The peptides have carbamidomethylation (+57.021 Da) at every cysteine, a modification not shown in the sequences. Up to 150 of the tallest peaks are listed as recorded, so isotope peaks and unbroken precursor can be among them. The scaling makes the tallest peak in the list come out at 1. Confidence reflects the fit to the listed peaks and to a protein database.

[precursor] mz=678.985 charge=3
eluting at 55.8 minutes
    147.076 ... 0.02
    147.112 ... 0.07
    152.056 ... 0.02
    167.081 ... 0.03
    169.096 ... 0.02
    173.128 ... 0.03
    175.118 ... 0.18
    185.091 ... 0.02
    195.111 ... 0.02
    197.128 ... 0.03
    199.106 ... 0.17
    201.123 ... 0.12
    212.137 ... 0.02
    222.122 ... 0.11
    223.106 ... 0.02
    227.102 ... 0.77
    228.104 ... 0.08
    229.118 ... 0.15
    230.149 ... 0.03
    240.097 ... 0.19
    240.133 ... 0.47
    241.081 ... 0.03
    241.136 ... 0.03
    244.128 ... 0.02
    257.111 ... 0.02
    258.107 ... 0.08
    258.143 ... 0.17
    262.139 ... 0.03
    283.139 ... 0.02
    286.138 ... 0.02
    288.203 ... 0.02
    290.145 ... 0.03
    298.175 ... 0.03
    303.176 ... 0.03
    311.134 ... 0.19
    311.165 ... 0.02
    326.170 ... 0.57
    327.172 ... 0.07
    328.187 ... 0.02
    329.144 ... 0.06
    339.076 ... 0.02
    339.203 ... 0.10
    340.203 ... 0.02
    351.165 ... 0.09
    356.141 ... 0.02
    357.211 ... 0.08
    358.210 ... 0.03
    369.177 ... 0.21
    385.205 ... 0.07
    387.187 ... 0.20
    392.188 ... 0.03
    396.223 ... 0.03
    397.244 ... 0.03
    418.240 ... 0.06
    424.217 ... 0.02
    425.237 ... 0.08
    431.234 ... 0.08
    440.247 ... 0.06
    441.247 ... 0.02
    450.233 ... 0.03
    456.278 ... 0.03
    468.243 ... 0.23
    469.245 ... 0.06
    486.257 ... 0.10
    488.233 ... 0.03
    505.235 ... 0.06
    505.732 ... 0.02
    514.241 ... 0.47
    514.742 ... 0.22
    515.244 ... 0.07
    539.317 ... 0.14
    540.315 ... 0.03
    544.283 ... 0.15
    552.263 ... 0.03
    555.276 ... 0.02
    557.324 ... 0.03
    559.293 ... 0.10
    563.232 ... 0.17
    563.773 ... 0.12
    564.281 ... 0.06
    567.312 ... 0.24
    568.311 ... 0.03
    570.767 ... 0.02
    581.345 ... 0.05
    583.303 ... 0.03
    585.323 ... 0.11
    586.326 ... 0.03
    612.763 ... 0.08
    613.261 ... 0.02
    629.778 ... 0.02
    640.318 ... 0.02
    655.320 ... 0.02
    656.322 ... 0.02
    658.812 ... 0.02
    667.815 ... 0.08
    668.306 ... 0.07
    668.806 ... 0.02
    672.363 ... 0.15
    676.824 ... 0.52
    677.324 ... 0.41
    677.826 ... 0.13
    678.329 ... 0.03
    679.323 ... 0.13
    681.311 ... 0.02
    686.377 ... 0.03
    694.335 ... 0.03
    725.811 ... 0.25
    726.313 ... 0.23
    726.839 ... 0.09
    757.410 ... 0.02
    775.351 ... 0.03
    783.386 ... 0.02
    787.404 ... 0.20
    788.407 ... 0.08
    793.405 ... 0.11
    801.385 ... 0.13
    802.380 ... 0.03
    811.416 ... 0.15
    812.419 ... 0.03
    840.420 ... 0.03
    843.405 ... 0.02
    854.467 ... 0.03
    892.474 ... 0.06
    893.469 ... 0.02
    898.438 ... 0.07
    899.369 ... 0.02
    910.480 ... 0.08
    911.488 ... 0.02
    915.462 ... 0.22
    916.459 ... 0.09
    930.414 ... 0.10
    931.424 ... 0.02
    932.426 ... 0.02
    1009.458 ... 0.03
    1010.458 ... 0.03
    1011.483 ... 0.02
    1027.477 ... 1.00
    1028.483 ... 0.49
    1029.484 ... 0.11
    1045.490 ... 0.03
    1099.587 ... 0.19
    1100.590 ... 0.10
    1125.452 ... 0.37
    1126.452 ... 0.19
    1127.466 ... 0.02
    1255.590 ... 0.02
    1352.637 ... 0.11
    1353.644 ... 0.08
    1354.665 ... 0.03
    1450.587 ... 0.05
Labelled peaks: 175.12: y1, 290.15: y2, 418.24: y3, 899.37: y7, 1125.45: y9, 563.23: y9^2, 612.76: y10^2, 725.81: y12^2, 775.35: y13^2, 258.14: b2, 387.19: b3, 486.26: b4, 585.32: b5, 811.42: b7, 910.48: b8, 544.28: y5-98, 801.39: y7-98, 930.41: y8-98, 1027.48: y9-98, 514.24: y9-98^2, 563.77: y10-98^2, 1255.59: y11-98, 1352.64: y12-98, 676.82: y12-98^2, 840.42: y15-98^2, 240.13: b2-18, 369.18: b3-18, 185.09: b3-18^2, 468.24: b4-18, 567.31: b5-18, 793.41: b7-18, 892.47: b8-18, 230.15: a2, 557.32: a5, 197.13: int VP, 199.11: int PE-28, 201.12: int EV-28, 227.10: int PE, 229.12: int EV, 240.10: int EQ-18, 244.13: int KD, 258.11: int EQ, 326.17: int VPE, 328.19: int EVV, 339.20: int KEV-18, 356.14: int PEE, 357.21: int KEV, 425.24: int EVVP, 456.28: int KEVV, 552.26: int PEVPE, 681.31: int PEVPEE, 228.10: int PE iso1, 241.14: b2-18 iso1, 327.17: int VPE iso1, 340.20: int KEV-18 iso1, 469.25: b4-18 iso1, 514.74: y9-98^2 iso1, 515.24: y9-98^2 iso2, 568.31: b5-18 iso1, 586.33: b5 iso1, 613.26: y10^2 iso1, 677.32: y12-98^2 iso1, 677.83: y12-98^2 iso2, 678.33: y12-98^2 iso3, 726.31: y12^2 iso1, 812.42: b7 iso1, 911.49: b8 iso1, 931.42: y8-98 iso1, 932.43: y8-98 iso2, 1028.48: y9-98 iso1, 1029.48: y9-98 iso2, 1126.45: y9 iso1, 1353.64: y12-98 iso1
Peptide candidates:
1. EKEVVPEVPEEQGS(ph)KDR, 99%
Molecular formula: C82H136N23O35P
Calculated monoisotopic mass: 2033.9307 Da
Backbone bonds with an ion: 10 of 16
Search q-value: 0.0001
Residues the ladder does not order: E1-K2, P6-E7, P9-E10, E11-S14

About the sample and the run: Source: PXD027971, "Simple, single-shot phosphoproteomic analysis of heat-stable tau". Organisms in this study: Macaca mulatta and Rattus norvegicus. Digestion of the proteins employed trypsin. Data were collected on Q Exactive.